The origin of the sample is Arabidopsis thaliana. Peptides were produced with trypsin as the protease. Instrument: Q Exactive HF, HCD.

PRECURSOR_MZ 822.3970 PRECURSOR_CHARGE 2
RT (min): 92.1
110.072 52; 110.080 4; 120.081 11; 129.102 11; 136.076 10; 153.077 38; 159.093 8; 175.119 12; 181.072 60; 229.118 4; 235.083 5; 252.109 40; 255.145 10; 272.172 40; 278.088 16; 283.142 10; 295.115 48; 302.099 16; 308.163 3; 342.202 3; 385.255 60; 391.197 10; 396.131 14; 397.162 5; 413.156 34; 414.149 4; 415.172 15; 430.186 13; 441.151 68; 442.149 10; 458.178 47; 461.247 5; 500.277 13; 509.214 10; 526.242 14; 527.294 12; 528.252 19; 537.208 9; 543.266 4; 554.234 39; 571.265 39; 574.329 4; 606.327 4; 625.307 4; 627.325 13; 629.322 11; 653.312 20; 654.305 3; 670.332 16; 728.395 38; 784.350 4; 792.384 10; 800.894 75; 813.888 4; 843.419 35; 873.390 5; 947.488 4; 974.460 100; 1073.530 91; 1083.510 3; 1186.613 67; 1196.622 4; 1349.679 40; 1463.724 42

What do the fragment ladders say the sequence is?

Precursor record: m/z 822.3970 | charge 2+ | neutral mass 1642.779 Da.

Here is the y series, read from the C-terminus and starting from water plus a proton (19.018):
y1 175.119: +156.101 = R
y2 272.172: +97.053 = P
y3 385.255: +113.083 = L/I
y4 500.277: +115.022 = D
y5 629.322: +129.045 = E
y6 728.395: +99.073 = V
y7 843.419: +115.024 = D
y8 974.460: +131.041 = M
y9 1073.530: +99.070 = V
y10 1186.613: +113.083 = L/I
y11 1349.679: +163.066 = Y
y12 1463.724: +114.045 = N
MH+ minus the last y ion: 180.06 = H with the terminal +43.01

b-ion ladder, read starting at the N-terminus, from a single proton (1.007):
b1 181.072: +180.065 = H with the terminal +43.01
b2 295.115: +114.043 = N
b3 458.178: +163.063 = Y
b4 571.265: +113.087 = L/I
b5 670.332: +99.067 = V

The assignment is (carb)-HNYLVMDVEDIPR, and calculation gives its mass as 1642.777 Da. Note that the steps do not separate L from I.

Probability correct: 90%
Ions assigned: 110.072 [H immonium]; 136.076 [Y immonium]; 153.077 [a1]; 175.119 [y1]; 181.072 [b1]; 229.118 [VE internal]; 255.145 [y2-NH3]; 272.172 [y2]; 278.088 [b2-NH3]; 295.115 [b2]; 385.255 [y3]; 391.197 [NYL internal]; 430.186 [a3]; 441.151 [b3-NH3]; 458.178 [b3]; 500.277 [y4]; 543.266 [a4]; 554.234 [b4-NH3]; 571.265 [b4]; 629.322 [y5]; 670.332 [b5]; 728.395 [y6]; 784.350 [b6-NH3]; 813.888 [prec-NH3++]; 843.419 [y7]; 974.460 [y8]; 1073.530 [y9]; 1186.613 [y10]; 1349.679 [y11]; 1463.724 [y12]